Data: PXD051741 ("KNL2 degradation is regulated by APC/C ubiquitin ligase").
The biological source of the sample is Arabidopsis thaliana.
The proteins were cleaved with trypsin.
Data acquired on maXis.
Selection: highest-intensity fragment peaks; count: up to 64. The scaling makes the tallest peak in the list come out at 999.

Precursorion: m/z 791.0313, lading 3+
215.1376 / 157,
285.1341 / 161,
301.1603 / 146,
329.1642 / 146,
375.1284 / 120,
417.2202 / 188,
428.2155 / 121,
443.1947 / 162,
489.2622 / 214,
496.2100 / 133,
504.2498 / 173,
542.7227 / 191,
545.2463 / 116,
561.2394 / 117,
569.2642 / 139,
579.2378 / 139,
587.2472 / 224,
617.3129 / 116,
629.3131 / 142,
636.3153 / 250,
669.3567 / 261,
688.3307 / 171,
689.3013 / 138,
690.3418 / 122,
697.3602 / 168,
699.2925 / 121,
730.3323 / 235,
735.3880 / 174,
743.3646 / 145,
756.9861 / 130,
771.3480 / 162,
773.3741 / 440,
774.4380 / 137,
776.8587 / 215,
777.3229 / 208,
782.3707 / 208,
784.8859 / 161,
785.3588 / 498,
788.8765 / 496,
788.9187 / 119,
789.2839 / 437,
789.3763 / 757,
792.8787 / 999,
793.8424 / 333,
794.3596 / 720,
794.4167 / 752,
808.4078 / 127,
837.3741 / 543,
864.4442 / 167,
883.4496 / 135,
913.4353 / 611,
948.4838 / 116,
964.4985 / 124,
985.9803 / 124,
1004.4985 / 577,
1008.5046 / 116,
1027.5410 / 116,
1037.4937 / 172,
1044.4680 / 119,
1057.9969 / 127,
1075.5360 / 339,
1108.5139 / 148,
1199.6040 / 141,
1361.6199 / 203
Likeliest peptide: HFDGSEDNSLAATLSEKPSQTH
Confidence: high, 90%
Alternative assignments: none in contention
Mods: none
Error: -0.1 ppm
Intensity explained: 17%
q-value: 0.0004
Protein: Trifunctional UDP-glucose 4,6-dehydratase/UDP-4-keto-6-deoxy-D-glucose 3,5-epimerase/UDP-4-keto-L-rhamnose-reductase RHM1 (RHM1, Q9SYM5)
Protein positions: 347-368
Protein's organism: Arabidopsis thaliana
Order not shown by the fragments: H1-F2, D3-N8, S9-A11, A12-L14, S15-E16, P18-Q20
Peak assignments: b2 = 285.1341 | b10-H2O 2+ = 542.7227 | y5 = 569.2642 | b11 2+ = 587.2472 | y6 = 697.3602 | y14 2+ = 735.3880 | parent-NH3 3+ = 785.3588 | y7-H2O = 808.4078 | y8 = 913.4353 | y9-H2O = 1008.5046 | b20 2+ = 1057.9969 | b21 2+ = 1108.5139